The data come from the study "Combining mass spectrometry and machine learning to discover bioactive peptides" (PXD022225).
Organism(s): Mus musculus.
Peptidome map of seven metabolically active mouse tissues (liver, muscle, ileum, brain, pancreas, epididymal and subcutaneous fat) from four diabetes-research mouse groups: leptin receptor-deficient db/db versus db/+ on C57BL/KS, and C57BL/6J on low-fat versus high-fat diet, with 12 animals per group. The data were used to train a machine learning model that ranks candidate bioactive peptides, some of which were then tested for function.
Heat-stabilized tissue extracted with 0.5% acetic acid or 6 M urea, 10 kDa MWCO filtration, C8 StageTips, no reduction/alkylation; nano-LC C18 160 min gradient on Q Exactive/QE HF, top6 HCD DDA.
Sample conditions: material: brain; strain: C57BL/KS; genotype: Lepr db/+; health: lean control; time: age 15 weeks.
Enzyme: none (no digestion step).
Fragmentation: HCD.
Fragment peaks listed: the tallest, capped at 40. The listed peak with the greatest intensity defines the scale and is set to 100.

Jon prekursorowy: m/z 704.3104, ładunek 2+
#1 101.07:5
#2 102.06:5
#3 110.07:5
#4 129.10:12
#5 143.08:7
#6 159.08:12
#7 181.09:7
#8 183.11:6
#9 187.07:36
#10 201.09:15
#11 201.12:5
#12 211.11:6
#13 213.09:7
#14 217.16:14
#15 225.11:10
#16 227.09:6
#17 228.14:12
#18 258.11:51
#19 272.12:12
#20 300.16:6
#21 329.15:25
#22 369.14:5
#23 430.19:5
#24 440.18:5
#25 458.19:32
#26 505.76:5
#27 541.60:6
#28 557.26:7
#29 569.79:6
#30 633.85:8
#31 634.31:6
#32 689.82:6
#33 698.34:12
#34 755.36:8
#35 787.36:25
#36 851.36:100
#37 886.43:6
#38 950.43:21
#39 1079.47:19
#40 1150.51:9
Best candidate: DAAAEVPSRDTM(+15.99)E
Match confidence: 90%
Close rivals: none
Backbone bonds with an ion: 5 of 12; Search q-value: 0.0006; Neutral mass: 1406.606 Da
Fragment ions: 102.06: imm E, 143.08: int(AA), 159.08: a(2), 187.07: b(2), 201.09: int(AE), 258.11: b(3), 272.12: int(AAE), 300.16: int(AEV), 329.15: b(4), 369.14: y(6)-NH3 2+, 430.19: a(5), 440.18: b(5)-H2O, 458.19: b(5), 557.26: b(6), 787.36: y(7)-CH4SO, 851.36: y(7), 886.43: y(8)-CH4SO, 950.43: y(8), 1079.47: y(9), 1150.51: y(10)